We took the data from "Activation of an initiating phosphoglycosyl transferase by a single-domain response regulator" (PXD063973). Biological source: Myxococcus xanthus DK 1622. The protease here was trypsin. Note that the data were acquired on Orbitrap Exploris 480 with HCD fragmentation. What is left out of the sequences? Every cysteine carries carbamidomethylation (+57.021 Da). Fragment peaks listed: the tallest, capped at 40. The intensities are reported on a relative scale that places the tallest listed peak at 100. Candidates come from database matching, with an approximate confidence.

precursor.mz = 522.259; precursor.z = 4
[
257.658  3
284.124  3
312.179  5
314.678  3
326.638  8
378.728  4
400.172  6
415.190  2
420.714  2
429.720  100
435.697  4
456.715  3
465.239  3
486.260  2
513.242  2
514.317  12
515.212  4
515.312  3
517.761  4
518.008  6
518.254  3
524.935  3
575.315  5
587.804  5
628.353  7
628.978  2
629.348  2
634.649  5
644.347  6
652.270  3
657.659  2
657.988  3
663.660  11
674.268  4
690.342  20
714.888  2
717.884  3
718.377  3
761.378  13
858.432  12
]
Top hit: PSGSADHFLMTADKNPNRK
Confidence in the match: high
Molecular formula: C88H140N28O29S | Monoisotopic mass: 2085.0062 Da | Bonds covered: 9 of 18 | Order not shown by the fragments: G3-D6, M10-D13, P16-K19
Assigned peaks: {"y18^3+": 663.66, "b7^2+": 326.64, "y5": 628.35, "y11^2+": 644.35, "p-17^4+": 518.01, "b8^2+": 400.17, "y17^3+": 634.65, "y10^2+": 587.80, "p-18^4+": 517.76, "y6^2+": 378.73, "b6": 515.21, "y12^2+": 717.88, "b7": 652.27, "y5^2+": 314.68, "b9^2+": 456.72, "p-17^4+ iso1": 518.25, "y4^2+": 257.66}